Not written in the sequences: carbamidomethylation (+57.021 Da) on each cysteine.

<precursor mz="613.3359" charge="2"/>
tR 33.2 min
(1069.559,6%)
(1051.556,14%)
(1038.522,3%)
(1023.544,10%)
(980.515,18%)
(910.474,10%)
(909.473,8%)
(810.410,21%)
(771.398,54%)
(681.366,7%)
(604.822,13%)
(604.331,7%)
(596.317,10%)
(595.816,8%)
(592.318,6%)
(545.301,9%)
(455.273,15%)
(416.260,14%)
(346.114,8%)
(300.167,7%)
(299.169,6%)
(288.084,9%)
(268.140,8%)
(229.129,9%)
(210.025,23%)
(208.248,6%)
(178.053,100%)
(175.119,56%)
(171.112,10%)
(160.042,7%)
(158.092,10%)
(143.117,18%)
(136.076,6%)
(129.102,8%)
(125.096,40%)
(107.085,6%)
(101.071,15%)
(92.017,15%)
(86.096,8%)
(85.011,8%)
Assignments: L/I immonium at 86.096, Q immonium at 101.071, a2 at 143.117, y1-NH3 at 158.092, b2 at 171.112, y1 at 175.119, y2-NH3 at 229.129, b3 at 299.169, y3-NH3 at 300.167, y4 at 416.260, b4 at 455.273, y5 at 545.301, parent-H2O^2 at 604.331, parent-NH3^2 at 604.822, b6 at 681.366, y7 at 771.398, b7 at 810.410, b8 at 909.473, y8-NH3 at 910.474, b9 at 980.515, y9-NH3 at 1038.522, b10 at 1051.556
Match: GLQRPEEVAAR
Posterior probability: 0.99
Mods: none | Chemical formula: C51H88N18O17 | Calculated monoisotopic mass: 1224.6575 Da | Explained intensity: 54% | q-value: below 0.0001 | Protein: Small ribosomal subunit protein uS5 (rpsE, A0A9R0NRB9) | Stretches of unproven order: G1-L2, P5-E6

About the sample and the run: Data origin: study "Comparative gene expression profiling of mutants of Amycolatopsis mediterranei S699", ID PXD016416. The sample comes from Amycolatopsis mediterranei S699. Conditions of this sample: material: cells. The proteins underwent trypsin digestion. Acquisition was done on Q Exactive.